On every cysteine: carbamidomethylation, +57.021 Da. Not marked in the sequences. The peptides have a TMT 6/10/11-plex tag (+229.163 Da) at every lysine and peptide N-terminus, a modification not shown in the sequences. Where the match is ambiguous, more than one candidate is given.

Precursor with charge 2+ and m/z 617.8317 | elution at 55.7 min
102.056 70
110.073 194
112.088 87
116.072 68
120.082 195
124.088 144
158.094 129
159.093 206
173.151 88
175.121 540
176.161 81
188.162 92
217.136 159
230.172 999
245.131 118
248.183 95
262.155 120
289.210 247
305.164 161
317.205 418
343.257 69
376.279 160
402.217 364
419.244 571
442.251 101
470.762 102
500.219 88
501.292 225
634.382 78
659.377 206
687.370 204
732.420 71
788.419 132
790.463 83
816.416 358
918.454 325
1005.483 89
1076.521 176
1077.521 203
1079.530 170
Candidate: SPSWEPFR
Conf.: high, 99%
Monoisotopic mass: 1233.6345 Da
Precursor mass error: +11.6 ppm
Explained intensity: 73%
Bonds covered: 5 of 7
Protein: Heat shock protein beta-1 (Hspb1, P14602)
Neutral mass: 1233.649 Da
Fragment matches: 102.056 is immonium E, 112.088 is immonium R-NH3, 120.082 is immonium F, 158.094 is y1-NH3, 159.093 is immonium W, 175.121 is y1, 217.136 is PF-CO internal, 230.172 is cleaved tag, 245.131 is PF internal, 289.210 is a1, 305.164 is y2-NH3, 317.205 is b1, 402.217 is y3-NH3, 419.244 is y3, 500.219 is PSWE internal, 501.292 is b3, 659.377 is a4, 687.370 is b4, 788.419 is a5, 816.416 is b5, 918.454 is y7

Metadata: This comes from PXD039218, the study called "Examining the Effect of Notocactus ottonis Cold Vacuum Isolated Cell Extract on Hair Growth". Sample conditions: organism: Mus musculus; material: skin; treatment: vehicle (propylene glycol, ethanol, water); time: 1 week; fraction: 4. The peptides come from proteins digested with trypsin. The instrument was Q Exactive, and the fragmentation method was HCD.